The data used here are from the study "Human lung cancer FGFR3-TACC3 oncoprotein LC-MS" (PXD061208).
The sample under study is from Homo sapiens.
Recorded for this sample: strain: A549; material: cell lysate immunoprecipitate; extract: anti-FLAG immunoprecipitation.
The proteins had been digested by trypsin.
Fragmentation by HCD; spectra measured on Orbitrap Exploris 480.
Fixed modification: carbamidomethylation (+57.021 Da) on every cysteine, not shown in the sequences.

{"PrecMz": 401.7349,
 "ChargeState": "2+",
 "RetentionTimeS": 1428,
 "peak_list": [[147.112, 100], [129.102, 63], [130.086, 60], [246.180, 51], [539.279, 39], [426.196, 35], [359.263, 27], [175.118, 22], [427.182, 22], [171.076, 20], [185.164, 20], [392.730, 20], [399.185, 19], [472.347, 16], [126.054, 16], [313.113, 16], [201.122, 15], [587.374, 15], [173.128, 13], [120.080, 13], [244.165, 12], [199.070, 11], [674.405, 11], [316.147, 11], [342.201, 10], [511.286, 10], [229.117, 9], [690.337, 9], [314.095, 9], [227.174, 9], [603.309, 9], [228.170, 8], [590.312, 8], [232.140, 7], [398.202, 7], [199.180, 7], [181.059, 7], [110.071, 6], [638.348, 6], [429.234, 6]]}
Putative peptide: QSDLLVK
P(correct): 99%
Runners-up: none in contention
Mods: none | Calculated mass: 801.4596 Da | Share of listed intensity explained: 75% | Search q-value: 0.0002 | Species: Homo sapiens
Peaks accounted for:
147.112: y1
129.102: y1-H2O
130.086: y1-NH3
246.180: y2
539.279: b5-H2O
426.196: b4-H2O
359.263: y3
427.182: b4-NH3
392.730: precursor-H2O^2
472.347: y4
313.113: b3-H2O
201.122: int DL-CO
587.374: y5
199.070: b2-NH3
674.405: y6
316.147: int SDL
342.201: int DLL
229.117: int DL
314.095: b3-NH3
227.174: int LL
228.170: y2-H2O
199.180: int LL-CO
638.348: b6-H2O
429.234: int SDLL